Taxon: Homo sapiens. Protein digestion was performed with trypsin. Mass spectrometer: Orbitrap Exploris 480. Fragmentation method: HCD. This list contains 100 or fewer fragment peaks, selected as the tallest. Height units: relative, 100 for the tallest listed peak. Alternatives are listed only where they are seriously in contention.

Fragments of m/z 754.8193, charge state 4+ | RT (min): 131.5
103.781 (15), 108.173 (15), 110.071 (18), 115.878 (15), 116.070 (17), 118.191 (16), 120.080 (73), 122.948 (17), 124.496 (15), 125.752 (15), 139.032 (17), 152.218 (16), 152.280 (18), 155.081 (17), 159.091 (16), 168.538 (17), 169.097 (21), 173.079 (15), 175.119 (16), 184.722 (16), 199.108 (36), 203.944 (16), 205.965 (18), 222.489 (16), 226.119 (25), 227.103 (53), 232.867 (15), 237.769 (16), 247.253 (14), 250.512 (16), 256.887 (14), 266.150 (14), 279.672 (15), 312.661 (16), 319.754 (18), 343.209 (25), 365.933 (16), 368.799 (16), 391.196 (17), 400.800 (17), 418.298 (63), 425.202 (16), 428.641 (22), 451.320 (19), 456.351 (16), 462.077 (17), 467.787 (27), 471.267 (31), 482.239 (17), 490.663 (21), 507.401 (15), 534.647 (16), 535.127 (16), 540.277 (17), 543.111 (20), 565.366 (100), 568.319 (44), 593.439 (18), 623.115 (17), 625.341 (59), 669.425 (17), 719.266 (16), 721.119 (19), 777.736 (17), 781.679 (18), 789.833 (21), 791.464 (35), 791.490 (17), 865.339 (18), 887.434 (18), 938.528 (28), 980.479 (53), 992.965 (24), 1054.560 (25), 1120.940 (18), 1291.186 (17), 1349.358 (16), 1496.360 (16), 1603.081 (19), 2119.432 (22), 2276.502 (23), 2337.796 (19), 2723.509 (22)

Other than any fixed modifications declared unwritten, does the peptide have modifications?
Yes, the peptide has a TMTpro tag on the N-terminus, phosphorylation on S8 and phosphorylation on Y10.

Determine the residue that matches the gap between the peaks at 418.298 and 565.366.
Observed 147.068, residue mass 147.068, matched to phenylalanine (F).

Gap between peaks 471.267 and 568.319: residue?
Taking the difference yields 97.052, in agreement with proline (P), residue mass 97.053.

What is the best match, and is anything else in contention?
(tmtpro)-LFPEFDDS(ph)DY(ph)DEVPEEGPGAPAR
Match confidence: very high, 99%

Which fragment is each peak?
y1+ 175.119
y3+ 343.209
y5+ 471.267
y6+ 568.319
y7+ 625.341
y10+ 980.479
y11++ 540.277
b1+ 418.298
b2+ 565.366
b4+ 791.464
b5+ 938.528
y20-NH3+ 2337.796
PGA internal 226.119
immonium F 120.080

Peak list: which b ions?
b1, b2, b4 and b5.

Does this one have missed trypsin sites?
No site was missed.

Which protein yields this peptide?
Arf-GAP with Rho-GAP domain, ANK repeat and PH domain-containing protein 1 (ARAP1, Q96P48), residues 222 to 244.